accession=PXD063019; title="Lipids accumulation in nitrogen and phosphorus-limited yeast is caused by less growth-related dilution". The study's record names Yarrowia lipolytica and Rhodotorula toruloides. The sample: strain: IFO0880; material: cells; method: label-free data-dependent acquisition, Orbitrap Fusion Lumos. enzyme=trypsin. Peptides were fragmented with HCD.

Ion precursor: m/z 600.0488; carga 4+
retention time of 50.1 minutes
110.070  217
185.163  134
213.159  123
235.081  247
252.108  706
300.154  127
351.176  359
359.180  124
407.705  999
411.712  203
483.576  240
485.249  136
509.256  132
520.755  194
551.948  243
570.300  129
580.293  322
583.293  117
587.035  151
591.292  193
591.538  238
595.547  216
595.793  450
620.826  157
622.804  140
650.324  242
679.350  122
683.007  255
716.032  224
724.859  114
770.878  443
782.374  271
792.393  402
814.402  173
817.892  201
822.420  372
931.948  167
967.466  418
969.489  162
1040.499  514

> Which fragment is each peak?
y5 509.256
y6 580.293
y7^2 359.180
y8 814.402
y8^2 407.705
y10 1040.499
y10^2 520.755
y14^2 724.859
y14^3 483.576
y15^2 782.374
y16^2 817.892
y17^3 583.293
y18^2 931.948
y19^2 967.466
y20^3 683.007
y21^3 716.032
b2 252.108
b3 351.176
b6 650.324
b12^2 622.804
b13^2 679.350
b15^2 792.393
b2-NH3 235.081
parent-H2O^4 595.547
parent-NH3^4 595.793
internal VL-CO 185.163
internal VL 213.159
internal LAD 300.154
immonium H 110.070

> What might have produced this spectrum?
1) NHVLADLADGTHIPEPHASTSSK	0.99

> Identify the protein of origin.
BY PROTMAP: gi|342320734|gb|EGU12673.1| Proteophosphoglycan ppg4 [Rhodotorula glutinis ATCC 204091] (FGENESH: predicted gene_1.530, A0A0K3C4U4, Rhodotorula toruloides), residues 351 to 373 (shared; other genes: 1).